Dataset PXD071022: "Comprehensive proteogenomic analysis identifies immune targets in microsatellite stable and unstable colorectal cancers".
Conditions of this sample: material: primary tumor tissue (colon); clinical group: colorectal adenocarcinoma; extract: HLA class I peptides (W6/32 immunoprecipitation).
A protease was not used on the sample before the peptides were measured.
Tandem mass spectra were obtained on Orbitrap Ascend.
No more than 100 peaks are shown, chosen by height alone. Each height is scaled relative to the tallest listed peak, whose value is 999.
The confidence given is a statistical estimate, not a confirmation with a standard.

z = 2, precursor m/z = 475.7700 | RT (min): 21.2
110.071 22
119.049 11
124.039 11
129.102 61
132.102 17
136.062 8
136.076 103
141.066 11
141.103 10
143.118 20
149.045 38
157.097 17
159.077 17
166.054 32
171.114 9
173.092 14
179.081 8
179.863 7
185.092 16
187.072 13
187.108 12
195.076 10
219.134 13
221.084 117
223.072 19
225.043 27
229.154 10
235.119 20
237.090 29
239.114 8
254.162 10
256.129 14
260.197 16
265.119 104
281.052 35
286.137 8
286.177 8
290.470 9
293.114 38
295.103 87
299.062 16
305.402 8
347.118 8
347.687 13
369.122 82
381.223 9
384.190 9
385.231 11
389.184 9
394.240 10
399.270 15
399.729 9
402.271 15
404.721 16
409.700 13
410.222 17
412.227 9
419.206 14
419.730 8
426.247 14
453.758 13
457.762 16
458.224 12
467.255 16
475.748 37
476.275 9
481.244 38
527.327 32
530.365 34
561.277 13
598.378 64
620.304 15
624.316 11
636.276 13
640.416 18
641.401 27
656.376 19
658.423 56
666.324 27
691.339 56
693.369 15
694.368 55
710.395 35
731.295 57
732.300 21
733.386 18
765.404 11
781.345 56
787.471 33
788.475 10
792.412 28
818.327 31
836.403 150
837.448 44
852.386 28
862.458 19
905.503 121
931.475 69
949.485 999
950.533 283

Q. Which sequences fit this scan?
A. YEQKAAKL (99%)

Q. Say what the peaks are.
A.
y1 132.10
y2 260.20
y4 402.27
y5 530.37
y6 658.42
y7 787.47
y7²⁺ 394.24
b2 293.11
b5 620.30
b6 691.34
b7²⁺ 410.22
y6-NH3 641.40
y7-H2O²⁺ 385.23
a2 265.12
p-NH3²⁺ 467.26
p 950.53
immonium Y 136.08
y7 isotope 788.48

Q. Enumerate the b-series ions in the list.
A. b2, b5, b6 and b7.

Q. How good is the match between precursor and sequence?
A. Error +2.3 ppm vs. calculated m/z 475.7689.

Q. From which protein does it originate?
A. High mobility group protein B2 (HMGB2, P26583), residues 144 to 151.